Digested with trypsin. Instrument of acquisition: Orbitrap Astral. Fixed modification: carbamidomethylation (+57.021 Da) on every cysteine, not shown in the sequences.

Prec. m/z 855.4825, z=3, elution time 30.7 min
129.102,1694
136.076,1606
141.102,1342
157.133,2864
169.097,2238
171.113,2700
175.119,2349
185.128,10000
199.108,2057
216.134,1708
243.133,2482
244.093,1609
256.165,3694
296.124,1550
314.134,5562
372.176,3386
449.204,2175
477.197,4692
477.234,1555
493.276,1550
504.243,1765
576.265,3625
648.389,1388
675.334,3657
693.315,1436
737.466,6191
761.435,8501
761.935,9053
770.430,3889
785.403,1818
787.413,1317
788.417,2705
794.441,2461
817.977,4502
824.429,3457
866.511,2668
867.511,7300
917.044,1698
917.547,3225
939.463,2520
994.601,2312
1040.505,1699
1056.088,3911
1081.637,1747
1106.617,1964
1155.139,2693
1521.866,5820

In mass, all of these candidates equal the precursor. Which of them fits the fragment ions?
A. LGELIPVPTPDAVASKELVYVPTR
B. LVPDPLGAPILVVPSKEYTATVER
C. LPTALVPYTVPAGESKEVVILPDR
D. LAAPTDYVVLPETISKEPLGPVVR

D, namely LAAPTDYVVLPETISKEPLGPVVR. The matched b and y ions number 2 for A, 1 for B, 1 for C and 16 for D.

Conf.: 95%
Not ruled out: LAAPSEYVVLPETISKEPLGPVVR - 5%
Peak labels for the first candidate:
y1 175.119
y7 737.466
y8 866.511
y9 994.601
y10 1081.637
y12^2+ 648.389
y14 1521.866
y14^2+ 761.435
y15^2+ 817.977
y16^2+ 867.511
y17^2+ 917.044
y19^2+ 1056.088
y20^2+ 1106.617
y21^2+ 1155.139
b2 185.128
b3 256.165
a2 157.133
int. AP-28 141.102
int. AP 169.097
int. LG 171.113
int. PT 199.108
int. SK 216.134
int. PTD-18 296.124
int. PTD 314.134
int. PTDY 477.197
int. DYVV 477.234
int. PTDYV 576.265
int. PTDYVV 675.334
immonium Y 136.076
y14^2+ isotope 761.935
y17^2+ isotope 917.547
Likely co-fragmented peptide: LEEIALTDPYFIER (2+, m/z 854.94): b2 243.133, b3 372.176, b7 770.430, y6 824.429, y7 939.463, y8 1040.505